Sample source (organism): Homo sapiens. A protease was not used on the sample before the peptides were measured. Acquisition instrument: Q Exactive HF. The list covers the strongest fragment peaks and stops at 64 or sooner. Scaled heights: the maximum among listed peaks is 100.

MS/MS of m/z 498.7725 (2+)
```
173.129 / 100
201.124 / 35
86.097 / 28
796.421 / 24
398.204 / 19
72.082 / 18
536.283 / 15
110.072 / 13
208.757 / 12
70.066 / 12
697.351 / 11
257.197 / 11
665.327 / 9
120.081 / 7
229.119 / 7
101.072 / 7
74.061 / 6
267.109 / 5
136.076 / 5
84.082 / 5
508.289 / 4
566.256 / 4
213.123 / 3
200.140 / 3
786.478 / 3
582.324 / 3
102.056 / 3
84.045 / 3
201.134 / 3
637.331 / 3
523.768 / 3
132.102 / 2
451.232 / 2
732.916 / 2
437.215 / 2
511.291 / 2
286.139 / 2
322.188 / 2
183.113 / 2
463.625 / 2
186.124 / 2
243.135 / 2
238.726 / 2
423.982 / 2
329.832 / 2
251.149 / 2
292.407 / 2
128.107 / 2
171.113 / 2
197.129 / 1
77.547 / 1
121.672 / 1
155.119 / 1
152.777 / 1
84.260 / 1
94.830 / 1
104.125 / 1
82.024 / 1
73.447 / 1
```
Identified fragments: Imm-V = 72.082; a1 = 74.061; Imm-E-18 = 84.045; Imm-L/I = 86.097; Imm-E = 102.056; Imm-H = 110.072; y1 = 132.102; a2 = 173.129; b2-18 = 183.113; b2 = 201.124; y2-18 = 243.135; int LH = 251.149; int HE = 267.109; int VDA = 286.139; int ALH = 322.188; y3 = 398.204; int DALH = 437.215; int ALHE = 451.232; y4 = 511.291; y5 = 582.324; y6 = 697.351; y7 = 796.421
Proposed sequence: TVVDALHEI
Estimated confidence: 0.99
Other candidates: none
Modified residues: none | Monoisotopic mass: 995.5288 Da | Mass error: +1.7 ppm | Matched intensity: 66% | Cleavages seen: 6 of 8 | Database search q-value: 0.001 | Source protein: Insulin-like growth factor-binding protein 7 (IGFBP7, Q16270) | Position in protein: 264-272 | Neutral mass: 995.530 Da